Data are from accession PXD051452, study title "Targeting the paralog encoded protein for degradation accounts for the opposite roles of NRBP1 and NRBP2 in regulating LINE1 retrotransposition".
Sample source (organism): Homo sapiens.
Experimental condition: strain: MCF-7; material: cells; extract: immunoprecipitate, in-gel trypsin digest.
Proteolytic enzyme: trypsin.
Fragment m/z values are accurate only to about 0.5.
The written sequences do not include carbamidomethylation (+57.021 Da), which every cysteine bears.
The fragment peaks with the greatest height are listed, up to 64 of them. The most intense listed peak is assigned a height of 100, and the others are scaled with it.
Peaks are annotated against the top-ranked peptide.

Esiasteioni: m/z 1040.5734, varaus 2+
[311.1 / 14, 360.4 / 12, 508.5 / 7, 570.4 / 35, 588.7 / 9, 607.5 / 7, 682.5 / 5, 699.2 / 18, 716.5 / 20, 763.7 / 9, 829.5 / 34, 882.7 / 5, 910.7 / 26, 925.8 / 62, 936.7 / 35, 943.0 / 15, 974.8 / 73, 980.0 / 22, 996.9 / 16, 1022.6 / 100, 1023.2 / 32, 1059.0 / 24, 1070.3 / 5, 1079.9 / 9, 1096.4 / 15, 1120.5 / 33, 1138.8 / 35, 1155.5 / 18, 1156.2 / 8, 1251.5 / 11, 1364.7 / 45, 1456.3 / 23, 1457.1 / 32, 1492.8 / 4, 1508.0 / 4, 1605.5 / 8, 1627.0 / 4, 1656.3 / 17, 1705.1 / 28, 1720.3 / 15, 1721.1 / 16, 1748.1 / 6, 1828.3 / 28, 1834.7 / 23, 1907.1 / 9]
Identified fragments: 360.4 (y3); 508.5 (b5-H2O); 570.4 (y5-H2O); 588.7 (y5); 607.5 (b6-H2O); 716.5 (y6); 829.5 (y7); 925.8 (b9); 1022.6 (b10-NH3); 1138.8 (b11); 1155.5 (y10); 1251.5 (b12); 1364.7 (b13); 1492.8 (b14); 1828.3 (y17)
First choice: [+26.0157]-ILTATVDNANVLLQIDNAR (0.90)
Calculated monoisotopic mass: 2079.1324 Da; Mass error: -0.1 ppm; Intensity explained: 44%; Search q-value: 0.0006; Species: Homo sapiens; Neutral mass: 2079.132 Da; Order not fixed by the main ion series: I1-L2, T3-A9, N10-V11, I15-D16, N17-R19